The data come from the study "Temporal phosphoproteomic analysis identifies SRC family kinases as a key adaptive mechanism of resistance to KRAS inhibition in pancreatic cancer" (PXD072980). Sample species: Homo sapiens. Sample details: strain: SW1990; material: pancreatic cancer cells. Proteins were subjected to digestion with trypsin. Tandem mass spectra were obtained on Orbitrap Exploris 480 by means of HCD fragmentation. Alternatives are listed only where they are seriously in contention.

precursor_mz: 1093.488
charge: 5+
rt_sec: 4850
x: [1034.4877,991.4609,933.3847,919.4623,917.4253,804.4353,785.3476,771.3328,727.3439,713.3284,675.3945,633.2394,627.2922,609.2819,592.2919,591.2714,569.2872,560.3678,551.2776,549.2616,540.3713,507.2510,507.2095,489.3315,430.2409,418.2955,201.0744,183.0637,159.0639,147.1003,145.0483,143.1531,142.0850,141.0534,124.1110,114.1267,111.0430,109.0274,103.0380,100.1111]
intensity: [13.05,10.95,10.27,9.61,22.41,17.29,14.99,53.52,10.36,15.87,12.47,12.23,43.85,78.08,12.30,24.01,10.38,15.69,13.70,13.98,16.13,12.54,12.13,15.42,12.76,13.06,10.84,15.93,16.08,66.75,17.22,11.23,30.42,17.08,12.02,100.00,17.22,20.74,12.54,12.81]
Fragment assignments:
540.3713,y4++
418.2955,b1
489.3315,b2
560.3678,b3
675.3945,b4
804.4353,b5
919.4623,b6
1034.4877,b7
First choice: [TMTpro]-LAADEDDDDDDEEDDDEDDDDDDFDDEEAEEK[TMTpro]APVK[TMTpro]K[TMTpro]
Confidence: toss-up
Measured neutral mass: 5462.404 Da